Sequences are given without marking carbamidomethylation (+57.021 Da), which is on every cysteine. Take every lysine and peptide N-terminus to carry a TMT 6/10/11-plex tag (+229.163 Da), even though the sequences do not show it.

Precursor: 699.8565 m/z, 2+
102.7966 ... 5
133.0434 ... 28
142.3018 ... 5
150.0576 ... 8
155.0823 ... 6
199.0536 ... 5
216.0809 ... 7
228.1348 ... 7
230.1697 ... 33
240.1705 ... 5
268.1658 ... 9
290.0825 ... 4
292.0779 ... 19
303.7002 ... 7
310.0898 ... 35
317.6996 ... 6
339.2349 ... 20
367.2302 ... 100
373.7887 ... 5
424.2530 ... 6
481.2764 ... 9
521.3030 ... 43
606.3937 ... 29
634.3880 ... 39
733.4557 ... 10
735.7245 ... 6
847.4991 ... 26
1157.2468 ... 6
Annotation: 133.0434: imm C(cam), 150.0576: y1, 155.0823: int. PG, 228.1348: int. NL, 230.1697: whole tag, 268.1658: int. PGI, 290.0825: int. EC, 292.0779: y2-H2O, 310.0898: y2, 339.2349: a1, 367.2302: b1, 424.2530: b6^2, 481.2764: int. PGIVN, 521.3030: b3, 606.3937: a4, 634.3880: b4, 733.4557: b5, 847.4991: b6
Putative IDs:
- HPGIVNLECM - high, 99%
Modifications: only the fixed ones; Monoisotopic mass: 1397.6998 Da; Backbone bonds with an ion: 7 of 9; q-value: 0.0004; Measured neutral mass: 1397.698 Da; Peptide ends: one end was not made by the enzyme; Order not shown by the fragments: P2-G3, L7-E8

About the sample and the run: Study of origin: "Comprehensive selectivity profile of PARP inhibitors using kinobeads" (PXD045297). The analysed material came from Homo sapiens. Experimental condition: material: lysate mix of HEK293, K-562, HepG2 cells and placenta; method: kinobeads pull-down, TMT labelled. Proteins were cut into peptides with trypsin.